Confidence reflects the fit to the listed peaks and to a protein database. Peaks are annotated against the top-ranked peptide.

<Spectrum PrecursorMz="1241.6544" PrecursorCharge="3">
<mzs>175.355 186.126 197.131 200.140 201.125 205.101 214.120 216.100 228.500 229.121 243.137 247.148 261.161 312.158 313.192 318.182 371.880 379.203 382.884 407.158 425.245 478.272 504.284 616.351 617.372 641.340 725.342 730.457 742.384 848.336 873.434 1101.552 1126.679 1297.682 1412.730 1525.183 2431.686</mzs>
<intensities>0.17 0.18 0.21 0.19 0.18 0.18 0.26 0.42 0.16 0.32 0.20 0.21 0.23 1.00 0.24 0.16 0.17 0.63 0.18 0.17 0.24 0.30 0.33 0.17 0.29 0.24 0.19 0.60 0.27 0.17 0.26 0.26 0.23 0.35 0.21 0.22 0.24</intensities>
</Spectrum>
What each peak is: none
Match: none found

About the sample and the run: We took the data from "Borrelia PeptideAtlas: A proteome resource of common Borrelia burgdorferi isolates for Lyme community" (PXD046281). Source species: Borreliella burgdorferi. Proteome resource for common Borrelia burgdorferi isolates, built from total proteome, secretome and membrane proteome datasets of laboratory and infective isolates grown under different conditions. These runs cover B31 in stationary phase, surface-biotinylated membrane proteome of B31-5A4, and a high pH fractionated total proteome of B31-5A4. Sample conditions: strain: B31; time: stationary phase; method: Q Exactive.